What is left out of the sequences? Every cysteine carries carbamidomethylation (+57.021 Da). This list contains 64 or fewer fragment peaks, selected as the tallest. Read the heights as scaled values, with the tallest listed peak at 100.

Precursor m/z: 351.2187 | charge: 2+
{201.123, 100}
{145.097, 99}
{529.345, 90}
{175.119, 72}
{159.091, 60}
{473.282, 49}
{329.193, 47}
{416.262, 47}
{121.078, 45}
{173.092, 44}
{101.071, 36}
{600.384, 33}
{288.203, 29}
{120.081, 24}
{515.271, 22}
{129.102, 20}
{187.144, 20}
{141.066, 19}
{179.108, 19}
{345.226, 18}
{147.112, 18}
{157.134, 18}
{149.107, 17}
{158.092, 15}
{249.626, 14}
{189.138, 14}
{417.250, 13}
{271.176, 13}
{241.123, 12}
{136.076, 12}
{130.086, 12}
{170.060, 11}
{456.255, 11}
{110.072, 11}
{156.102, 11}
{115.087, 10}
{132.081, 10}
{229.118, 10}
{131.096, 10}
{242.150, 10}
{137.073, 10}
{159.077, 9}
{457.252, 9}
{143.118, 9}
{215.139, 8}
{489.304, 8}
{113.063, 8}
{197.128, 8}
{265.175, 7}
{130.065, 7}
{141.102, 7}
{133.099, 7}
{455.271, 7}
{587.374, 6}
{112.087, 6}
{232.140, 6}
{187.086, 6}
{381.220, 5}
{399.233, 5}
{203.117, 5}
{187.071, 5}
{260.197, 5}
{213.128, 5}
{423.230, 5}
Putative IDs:
* TAIALGR, 99%
Modifications: none
Chemical formula: C30H56N10O9
Precursor error: -0.5 ppm
Matched intensity: 35%
Annotation:
* 175.119 = y1 +R
* 232.140 = y2 +G
* 345.226 = y3 +L
* 416.262 = y4 +A
* 529.345 = y5 +I
* 265.175 = y5++
* 600.384 = y6 +A
* 173.092 = b2 +TA
* 158.092 = y1-NH3
* 399.233 = y4-NH3
* 145.097 = a2
* 242.150 = internal ALG
* 112.087 = imm(R-NH3)

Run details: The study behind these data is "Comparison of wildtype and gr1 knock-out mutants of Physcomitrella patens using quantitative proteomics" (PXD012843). The sample analysed here came from Physcomitrium patens. Experimental condition: material: protonema; treatment: low light; mixed genotypes: wild type background (plastid roGFP2 sensor line) and gr1 knockout. The digesting enzyme was trypsin. Peptides were fragmented with HCD and the spectra were recorded on Q Exactive.